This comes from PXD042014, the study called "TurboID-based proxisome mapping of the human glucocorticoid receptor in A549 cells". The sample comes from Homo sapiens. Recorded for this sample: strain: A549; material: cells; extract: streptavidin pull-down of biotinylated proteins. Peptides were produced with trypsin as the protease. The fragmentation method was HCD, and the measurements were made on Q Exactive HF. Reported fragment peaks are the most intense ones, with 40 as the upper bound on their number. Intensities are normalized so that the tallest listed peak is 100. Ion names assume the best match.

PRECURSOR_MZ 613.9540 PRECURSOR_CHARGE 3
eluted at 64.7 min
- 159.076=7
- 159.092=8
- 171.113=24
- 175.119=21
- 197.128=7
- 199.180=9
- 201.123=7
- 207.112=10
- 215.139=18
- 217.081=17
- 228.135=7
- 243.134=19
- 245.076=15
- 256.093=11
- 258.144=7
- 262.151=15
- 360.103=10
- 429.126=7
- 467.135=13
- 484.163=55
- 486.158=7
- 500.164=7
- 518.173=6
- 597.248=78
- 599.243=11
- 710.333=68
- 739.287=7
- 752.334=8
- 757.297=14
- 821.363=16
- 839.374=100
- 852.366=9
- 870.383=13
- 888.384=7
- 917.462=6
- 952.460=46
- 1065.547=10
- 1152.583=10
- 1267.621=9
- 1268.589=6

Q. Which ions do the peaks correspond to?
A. 175.12 is y1, 262.15 is y2, 484.16 is y3, 597.25 is y4, 710.33 is y5, 839.37 is y6, 952.46 is y7, 1065.55 is y8, 1152.58 is y9, 171.11 is b2, 228.14 is b3, 467.14 is y3-NH3, 821.36 is y6-H2O, 757.30 is b8-H2O, 870.38 is b9-H2O, 159.08 is internal-GT, 201.12 is internal-SL, 215.14 is internal-IE-CO, 217.08 is internal-TD, 243.13 is internal-IE, 245.08 is internal-DE, 360.10 is internal-DED

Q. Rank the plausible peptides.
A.
1. GLGTDEDSLIEIIC[Cysteinyl]SR - 0.90

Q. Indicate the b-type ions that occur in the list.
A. b2 and b3.

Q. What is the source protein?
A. Annexin A2 (ANXA2, P07355), residues 120 to 135 (other genes whose proteins hold it: 1).

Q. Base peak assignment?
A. m/z 839.374 corresponds to y6, i.e. the last 6 residues (EIICSR), charge 1+.

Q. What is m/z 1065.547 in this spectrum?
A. Identity of m/z 1065.547: y8 - the last 8 residues (LIEIICSR), charge 1+.